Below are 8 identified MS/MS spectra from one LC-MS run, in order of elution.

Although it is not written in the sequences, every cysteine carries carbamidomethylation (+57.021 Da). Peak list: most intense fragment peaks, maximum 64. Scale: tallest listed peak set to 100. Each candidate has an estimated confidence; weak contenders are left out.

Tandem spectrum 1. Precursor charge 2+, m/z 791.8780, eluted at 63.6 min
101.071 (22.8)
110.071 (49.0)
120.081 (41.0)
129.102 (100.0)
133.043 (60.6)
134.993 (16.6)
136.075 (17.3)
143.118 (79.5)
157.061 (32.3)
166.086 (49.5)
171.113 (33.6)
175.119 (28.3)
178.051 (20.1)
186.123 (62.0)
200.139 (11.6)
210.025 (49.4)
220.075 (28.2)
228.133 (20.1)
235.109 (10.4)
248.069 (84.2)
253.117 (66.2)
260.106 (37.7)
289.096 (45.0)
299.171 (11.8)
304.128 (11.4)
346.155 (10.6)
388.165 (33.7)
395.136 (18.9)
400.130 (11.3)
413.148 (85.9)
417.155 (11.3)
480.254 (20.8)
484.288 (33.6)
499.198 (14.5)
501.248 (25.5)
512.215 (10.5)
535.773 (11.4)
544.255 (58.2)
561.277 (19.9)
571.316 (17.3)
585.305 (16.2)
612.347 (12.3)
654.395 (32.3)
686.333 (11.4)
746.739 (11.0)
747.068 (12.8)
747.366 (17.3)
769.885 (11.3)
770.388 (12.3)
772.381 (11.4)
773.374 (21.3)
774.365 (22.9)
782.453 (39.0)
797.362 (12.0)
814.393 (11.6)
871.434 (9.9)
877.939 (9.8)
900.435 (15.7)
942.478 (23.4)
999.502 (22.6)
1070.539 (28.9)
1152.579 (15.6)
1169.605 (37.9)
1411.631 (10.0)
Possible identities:
1. GIGKQGLQCQVCSF as its M+1 isotope - very strong
Explained peaks: 413.148: y3, 143.118: a2, 253.117: y2, 133.043: C(cam) immonium, 166.086: y1, 120.081: F immonium, 782.453: b8, 1169.605: b11, 388.165: internal-CQV, 171.113: b2, 484.288: b5, 654.395: b7, 1070.539: b10, 942.478: b9, 101.071: Q immonium, 228.133: b3, 395.136: y3-H2O, 585.305: b11^2, 1152.579: b11-NH3, 299.171: internal-QGL, 200.139: a3, 535.773: b10^2, 417.155: internal-QCQ, 512.215: y4, 235.109: y2-H2O, 1411.631: y12

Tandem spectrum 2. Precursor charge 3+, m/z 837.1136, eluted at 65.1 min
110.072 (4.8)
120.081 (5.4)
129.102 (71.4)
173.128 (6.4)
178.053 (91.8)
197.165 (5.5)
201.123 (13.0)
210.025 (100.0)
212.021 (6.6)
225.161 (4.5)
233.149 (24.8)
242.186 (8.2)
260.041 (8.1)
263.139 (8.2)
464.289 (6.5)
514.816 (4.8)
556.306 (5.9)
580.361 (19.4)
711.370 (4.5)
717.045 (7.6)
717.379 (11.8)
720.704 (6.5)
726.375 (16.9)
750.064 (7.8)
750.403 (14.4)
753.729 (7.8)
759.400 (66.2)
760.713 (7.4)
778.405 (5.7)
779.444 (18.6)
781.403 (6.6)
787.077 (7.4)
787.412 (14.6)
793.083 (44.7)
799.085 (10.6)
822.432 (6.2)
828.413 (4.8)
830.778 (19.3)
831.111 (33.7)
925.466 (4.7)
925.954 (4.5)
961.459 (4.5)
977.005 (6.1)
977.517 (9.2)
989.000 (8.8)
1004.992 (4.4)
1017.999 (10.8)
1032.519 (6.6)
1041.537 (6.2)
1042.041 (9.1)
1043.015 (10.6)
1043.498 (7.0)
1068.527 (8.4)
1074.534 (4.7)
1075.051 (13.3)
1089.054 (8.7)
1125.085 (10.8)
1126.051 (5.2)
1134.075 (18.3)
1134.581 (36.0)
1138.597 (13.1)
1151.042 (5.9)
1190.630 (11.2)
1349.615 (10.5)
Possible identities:
1. KLGQEFEETTADNRKTKSIVTL as its M+1 isotope - strong
Explained peaks: 1134.581: y20^2 M+1, 831.111: precursor-NH3^3, 233.149: y2, 580.361: y10^2, 830.778: precursor-H2O^3, 1134.075: y20^2, 1138.597: b20^2, 1190.630: y21^2, 1349.615: b12, 1042.041: y18^2 M+1, 989.000: b17^2, 1089.054: b19^2, 242.186: b2, 1032.519: b18^2, 1041.537: y18^2, 977.005: y17^2, 556.306: b5, 120.081: F immonium, 225.161: b2-NH3, 961.459: b8

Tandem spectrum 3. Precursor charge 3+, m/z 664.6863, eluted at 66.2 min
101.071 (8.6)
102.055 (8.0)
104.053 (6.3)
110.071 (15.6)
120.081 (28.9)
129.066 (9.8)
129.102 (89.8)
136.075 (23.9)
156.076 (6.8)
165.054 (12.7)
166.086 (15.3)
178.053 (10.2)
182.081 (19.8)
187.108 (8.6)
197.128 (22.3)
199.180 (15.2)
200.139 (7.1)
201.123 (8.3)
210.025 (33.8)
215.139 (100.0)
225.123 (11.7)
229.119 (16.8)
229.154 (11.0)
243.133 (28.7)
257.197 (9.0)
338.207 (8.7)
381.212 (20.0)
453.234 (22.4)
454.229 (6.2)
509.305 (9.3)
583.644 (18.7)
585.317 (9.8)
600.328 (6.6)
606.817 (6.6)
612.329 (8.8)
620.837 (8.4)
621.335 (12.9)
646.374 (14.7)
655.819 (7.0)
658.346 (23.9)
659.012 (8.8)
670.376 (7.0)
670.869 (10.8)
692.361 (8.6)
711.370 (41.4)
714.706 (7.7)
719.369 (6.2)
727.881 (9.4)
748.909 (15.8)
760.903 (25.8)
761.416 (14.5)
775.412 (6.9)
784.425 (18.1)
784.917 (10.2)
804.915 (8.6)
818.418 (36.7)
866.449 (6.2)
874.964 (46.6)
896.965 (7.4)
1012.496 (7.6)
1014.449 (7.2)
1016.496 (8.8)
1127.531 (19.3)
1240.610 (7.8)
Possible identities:
1. EILDVPRSASADDIKKAY as its M+1 isotope - strong
Explained peaks: 215.139: a2, 874.964: y16^2, 711.370: y13^2, 818.418: y15^2, 243.133: b2, 760.903: y14^2, 136.075: Y immonium, 658.346: precursor-H2O^3, 453.234: b4-H2O, 197.128: internal-VP, 381.212: y3, 182.081: y1, 583.644: y16^3, 229.119: internal-LD, 621.335: y17^3, 225.123: b2-H2O, 509.305: y4, 257.197: internal-KK, 338.207: b3-H2O, 201.123: internal-LD-CO, 102.055: a1, 896.965: b17-NH3^2, 200.139: internal-KA, 866.449: y16-NH3^2

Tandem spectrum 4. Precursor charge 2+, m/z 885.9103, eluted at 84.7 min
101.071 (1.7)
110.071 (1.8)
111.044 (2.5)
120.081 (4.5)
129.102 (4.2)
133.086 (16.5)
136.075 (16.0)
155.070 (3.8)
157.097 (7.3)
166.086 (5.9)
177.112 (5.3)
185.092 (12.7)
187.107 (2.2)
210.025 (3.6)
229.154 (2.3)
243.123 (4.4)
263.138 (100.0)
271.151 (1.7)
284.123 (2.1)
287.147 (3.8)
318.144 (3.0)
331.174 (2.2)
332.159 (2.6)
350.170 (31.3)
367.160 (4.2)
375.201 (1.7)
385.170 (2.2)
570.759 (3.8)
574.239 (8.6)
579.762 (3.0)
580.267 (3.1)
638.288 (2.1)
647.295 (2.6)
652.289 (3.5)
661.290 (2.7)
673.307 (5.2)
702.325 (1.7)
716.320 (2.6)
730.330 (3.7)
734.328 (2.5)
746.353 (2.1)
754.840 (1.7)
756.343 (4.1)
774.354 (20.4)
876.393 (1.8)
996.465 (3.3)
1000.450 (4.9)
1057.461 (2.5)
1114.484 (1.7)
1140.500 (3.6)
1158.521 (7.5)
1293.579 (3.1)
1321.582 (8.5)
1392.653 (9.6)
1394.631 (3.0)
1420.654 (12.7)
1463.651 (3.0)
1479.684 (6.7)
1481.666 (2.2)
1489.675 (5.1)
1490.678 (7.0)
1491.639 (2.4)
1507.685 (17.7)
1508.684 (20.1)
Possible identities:
1. NRMGDVTPEGTYVSPF as its M+1 isotope - very strong
Explained peaks: 263.138: y2, 350.170: y3, 774.354: b7, 1508.684: b14 M+1, 1507.685: b14, 136.075: Y immonium, 1420.654: b13, 185.092: internal-SP, 1392.653: a13, 574.239: b5, 1321.582: b12, 1158.521: b11, 157.097: internal-SP-CO, 1490.678: b14-H2O M+1, 1479.684: a14, 166.086: y1, 673.307: b6, 1489.675: b14-H2O, 1000.450: b9, 120.081: F immonium, 756.343: b7-H2O, 570.759: b11-H2O^2, 1140.500: b11-H2O, 652.289: b12-H2O^2, 996.465: y9, 580.267: b11^2 M+1, 1293.579: a12, 579.762: b11^2, 661.290: b12^2, 332.159: y3-H2O, 1057.461: b10, 187.107: internal-VS, 1481.666: y14-H2O, 385.170: internal-TPEG, 284.123: internal-PEG, 271.151: b2

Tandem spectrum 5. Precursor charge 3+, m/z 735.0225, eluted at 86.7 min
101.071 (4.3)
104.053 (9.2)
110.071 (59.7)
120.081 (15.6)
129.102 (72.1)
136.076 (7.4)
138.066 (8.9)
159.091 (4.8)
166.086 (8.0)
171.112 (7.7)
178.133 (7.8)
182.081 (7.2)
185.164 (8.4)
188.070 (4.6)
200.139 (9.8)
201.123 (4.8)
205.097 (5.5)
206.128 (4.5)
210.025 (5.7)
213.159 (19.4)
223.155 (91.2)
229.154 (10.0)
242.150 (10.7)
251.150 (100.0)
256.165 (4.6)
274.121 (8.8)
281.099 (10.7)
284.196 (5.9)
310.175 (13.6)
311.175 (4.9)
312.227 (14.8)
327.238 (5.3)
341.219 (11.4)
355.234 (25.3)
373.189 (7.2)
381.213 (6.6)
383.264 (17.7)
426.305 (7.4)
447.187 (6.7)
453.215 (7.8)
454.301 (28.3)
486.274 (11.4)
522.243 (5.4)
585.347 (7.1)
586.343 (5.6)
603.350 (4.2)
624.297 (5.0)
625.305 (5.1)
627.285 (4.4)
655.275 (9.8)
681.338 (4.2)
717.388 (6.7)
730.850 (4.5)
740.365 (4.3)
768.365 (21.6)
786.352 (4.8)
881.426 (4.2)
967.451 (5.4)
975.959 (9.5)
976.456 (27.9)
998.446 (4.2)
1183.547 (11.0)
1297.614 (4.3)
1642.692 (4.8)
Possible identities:
1. HLPSFDAHLTELTDDQAKY as its M+2 isotope - very strong
Explained peaks: 251.150: b2, 223.155: a2, 110.071: H immonium, 976.456: y17^2 M+1, 768.365: b7, 120.081: F immonium, 310.175: y2, 1183.547: y10, 200.139: internal-AK, 975.959: y17^2, 453.215: b8^2, 136.076: Y immonium, 182.081: y1, 447.187: internal-PSFD, 381.213: y3, 967.451: y17-NH3^2, 625.305: y5 M+1, 624.297: y5, 101.071: Q immonium, 681.338: b12^2

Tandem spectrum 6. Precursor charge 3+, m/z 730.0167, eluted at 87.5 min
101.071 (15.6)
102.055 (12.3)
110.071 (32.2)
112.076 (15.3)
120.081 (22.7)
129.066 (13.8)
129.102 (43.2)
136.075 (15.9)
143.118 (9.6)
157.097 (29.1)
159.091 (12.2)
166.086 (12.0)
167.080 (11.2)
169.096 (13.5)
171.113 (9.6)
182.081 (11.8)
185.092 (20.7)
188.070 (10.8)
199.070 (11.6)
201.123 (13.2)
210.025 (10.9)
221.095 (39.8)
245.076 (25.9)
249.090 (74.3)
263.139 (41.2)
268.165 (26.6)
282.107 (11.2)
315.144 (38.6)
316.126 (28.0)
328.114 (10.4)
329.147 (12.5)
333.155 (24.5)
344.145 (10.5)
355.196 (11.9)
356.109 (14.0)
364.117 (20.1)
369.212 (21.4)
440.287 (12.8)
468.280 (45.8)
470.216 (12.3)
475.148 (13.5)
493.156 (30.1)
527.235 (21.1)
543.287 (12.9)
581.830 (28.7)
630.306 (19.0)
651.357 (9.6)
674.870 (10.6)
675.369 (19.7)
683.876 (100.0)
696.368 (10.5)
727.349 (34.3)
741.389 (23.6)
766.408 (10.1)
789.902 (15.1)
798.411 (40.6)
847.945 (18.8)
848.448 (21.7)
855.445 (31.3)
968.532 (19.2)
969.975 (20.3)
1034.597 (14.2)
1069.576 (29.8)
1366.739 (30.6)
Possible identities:
1. M[+15.9949]TDEVNDPSLTIKSIGHQW as its M+1 isotope - very strong
Explained peaks: 683.876: y12^2, 249.090: b2, 798.411: y14^2, 221.095: a2, 315.144: y2-H2O, 727.349: y6, 110.071: H immonium, 855.445: y7, 1366.739: y12, 493.156: b4, 1069.576: y9, 316.126: y2-NH3, 245.076: internal-DE, 333.155: y2, 741.389: y13^2, 848.448: y15^2 M+1, 527.235: y4, 185.092: b2-CH4SO, 969.975: y17^2, 364.117: b3, 675.369: y12-NH3^2, 968.532: y8, 847.945: y15^2, 101.071: Q immonium, 789.902: y14-NH3^2, 475.148: b4-H2O, 201.123: internal-SL, 329.147: internal-VND, 102.055: E immonium, 470.216: y3, 159.091: W immonium, 674.870: y12-H2O^2, 344.145: internal-DEV, 143.118: internal-IG-CO, 171.113: internal-IG

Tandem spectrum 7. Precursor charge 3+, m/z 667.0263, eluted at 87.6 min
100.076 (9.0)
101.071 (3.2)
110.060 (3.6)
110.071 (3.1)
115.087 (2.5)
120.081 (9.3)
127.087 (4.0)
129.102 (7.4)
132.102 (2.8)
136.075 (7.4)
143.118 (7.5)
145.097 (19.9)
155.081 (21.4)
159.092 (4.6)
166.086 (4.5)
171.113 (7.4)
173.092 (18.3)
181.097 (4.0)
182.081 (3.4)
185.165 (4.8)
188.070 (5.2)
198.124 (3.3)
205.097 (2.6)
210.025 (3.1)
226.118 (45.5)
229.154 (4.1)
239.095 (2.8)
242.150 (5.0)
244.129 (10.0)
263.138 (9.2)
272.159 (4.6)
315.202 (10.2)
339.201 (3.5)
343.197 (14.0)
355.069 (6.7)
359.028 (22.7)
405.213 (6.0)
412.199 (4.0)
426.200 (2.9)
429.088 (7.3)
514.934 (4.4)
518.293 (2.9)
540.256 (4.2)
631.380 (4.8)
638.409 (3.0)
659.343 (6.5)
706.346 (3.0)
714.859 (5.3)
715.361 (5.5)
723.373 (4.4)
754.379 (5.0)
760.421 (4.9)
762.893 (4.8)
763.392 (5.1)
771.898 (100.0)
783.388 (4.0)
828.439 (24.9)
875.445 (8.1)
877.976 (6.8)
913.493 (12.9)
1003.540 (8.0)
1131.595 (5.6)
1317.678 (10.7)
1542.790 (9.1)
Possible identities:
1. ATAVIPQWQKDELRETL as its M+1 isotope - very strong
Explained peaks: 771.898: y12^2, 226.118: b3-H2O, 828.439: y13^2, 155.081: b2-H2O, 145.097: a2, 173.092: b2, 343.197: b4, 913.493: y15^2, 1317.678: y10, 315.202: a4, 244.129: b3, 1542.790: y12, 875.445: y7, 1003.540: y8, 143.118: internal-AV-CO, 171.113: internal-AV, 877.976: y14^2, 659.343: y10^2, 1131.595: y9, 715.361: y11-NH3^2 M+1, 714.859: y11-NH3^2, 763.392: y12-NH3^2, 760.421: y6, 631.380: y5, 762.893: y12-H2O^2, 272.159: internal-TAV, 159.092: W immonium, 723.373: y11^2, 540.256: internal-PQWQ, 412.199: internal-PQW, 339.201: internal-IPQ, 101.071: Q immonium, 518.293: y4, 132.102: y1

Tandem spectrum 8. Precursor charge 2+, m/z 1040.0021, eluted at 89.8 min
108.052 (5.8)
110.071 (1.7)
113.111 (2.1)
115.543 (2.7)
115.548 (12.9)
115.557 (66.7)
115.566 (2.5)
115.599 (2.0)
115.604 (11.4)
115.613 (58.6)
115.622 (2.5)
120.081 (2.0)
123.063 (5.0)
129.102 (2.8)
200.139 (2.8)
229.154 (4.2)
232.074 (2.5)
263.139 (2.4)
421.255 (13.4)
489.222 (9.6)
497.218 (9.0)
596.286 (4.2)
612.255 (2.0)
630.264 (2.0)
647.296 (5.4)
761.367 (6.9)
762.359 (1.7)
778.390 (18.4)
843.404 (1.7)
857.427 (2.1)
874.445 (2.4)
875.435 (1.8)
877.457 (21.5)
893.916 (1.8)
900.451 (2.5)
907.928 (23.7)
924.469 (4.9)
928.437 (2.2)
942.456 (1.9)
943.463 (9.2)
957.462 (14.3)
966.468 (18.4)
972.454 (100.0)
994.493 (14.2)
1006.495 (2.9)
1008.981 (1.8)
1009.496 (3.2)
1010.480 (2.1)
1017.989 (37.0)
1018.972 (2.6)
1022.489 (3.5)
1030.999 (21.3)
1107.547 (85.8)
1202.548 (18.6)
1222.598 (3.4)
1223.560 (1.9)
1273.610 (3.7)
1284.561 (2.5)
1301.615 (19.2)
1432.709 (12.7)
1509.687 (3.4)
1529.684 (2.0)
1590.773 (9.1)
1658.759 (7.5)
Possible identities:
1. ACTRGTPLDTEVPMERVF - very strong
Explained peaks: 972.454: b9, 1107.547: y9, 907.928: b16^2, 877.457: y7, 1030.999: precursor-H2O^2, 1301.615: b12, 1202.548: b11, 778.390: y6, 957.462: b17^2, 421.255: y3, 1432.709: y12, 489.222: b4, 1590.773: y14, 1658.759: b15, 761.367: y6-NH3, 647.296: b6, 924.469: y16^2, 1273.610: a12, 1006.495: y8, 232.074: b2, 857.427: b8, 630.264: b6-NH3, 120.081: F immonium

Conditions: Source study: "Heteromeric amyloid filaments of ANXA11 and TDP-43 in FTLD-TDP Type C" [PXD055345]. Sample: Homo sapiens. Sarkosyl-insoluble filaments were extracted from cortex of individuals with FTLD-TDP Type C and analysed by chymotryptic peptide mass spectrometry. The aim was to identify the proteins that make up the filaments, including ANXA11 together with TDP-43. Runs are STAGE-tip peptide fractions from two individuals. Sample details: material: prefrontal cortex, sarkosyl-insoluble filament extract; clinical group: FTLD-TDP type C; extract: sarkosyl-insoluble, chymotrypsin digest; fraction: 4. Peptides were generated by digestion with chymotrypsin. Acquisition: HCD on Q Exactive Plus.